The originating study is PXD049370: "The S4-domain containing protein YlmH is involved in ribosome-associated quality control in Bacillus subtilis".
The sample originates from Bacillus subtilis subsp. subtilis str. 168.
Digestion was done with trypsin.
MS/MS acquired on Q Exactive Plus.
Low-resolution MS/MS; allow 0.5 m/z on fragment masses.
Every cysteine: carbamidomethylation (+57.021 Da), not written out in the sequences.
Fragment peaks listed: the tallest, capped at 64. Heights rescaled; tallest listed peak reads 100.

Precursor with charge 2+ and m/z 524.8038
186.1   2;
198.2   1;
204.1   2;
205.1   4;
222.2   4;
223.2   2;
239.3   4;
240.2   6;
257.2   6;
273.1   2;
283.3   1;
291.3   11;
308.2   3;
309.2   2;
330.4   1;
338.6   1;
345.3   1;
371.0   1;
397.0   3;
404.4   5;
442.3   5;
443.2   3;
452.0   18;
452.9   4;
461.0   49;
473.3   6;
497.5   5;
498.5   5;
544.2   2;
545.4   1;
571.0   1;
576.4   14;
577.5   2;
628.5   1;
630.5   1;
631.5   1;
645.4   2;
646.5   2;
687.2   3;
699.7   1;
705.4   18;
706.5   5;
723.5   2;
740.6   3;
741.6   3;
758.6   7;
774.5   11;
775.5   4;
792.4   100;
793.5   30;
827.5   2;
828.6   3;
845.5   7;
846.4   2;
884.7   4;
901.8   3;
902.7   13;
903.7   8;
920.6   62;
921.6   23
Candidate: KKSEATLSGK
Estimated confidence: near certain, 99%
Modified residues: none | Formula: C44H81N13O16 | Calculated mass: 1047.5924 Da | Error: +0.6 ppm | Intensity explained: 84% | Cleavages seen: 8 of 9 | Protein match: DNA topoisomerase 4 subunit B (parE, Q59192) | Observed mass: 1047.593 Da | Residues the ladder does not order: A5-T6
Assignments: y(2)-H2O at 186.1, y(2) at 204.1, b(2)-H2O at 239.3, b(2)-NH3 at 240.2, b(2) at 257.2, y(3) at 291.3, y(4) at 404.4, b(9)++ or y(9)-H2O++ at 452.0, y(9)++ at 461.0, b(4) at 473.3, y(6) at 576.4, y(6) 13C at 577.5, b(6) at 645.4, y(7) at 705.4, y(7) 13C at 706.5, b(7)-H2O at 740.6, b(7) at 758.6, y(8)-H2O at 774.5, y(8) at 792.4, y(8) 13C at 793.5, b(8)-H2O at 827.5, b(8)-NH3 at 828.6, b(8) at 845.5, b(8) 13C at 846.4, b(9) at 902.7, b(9) 13C at 903.7, y(9) at 920.6, y(9) 13C at 921.6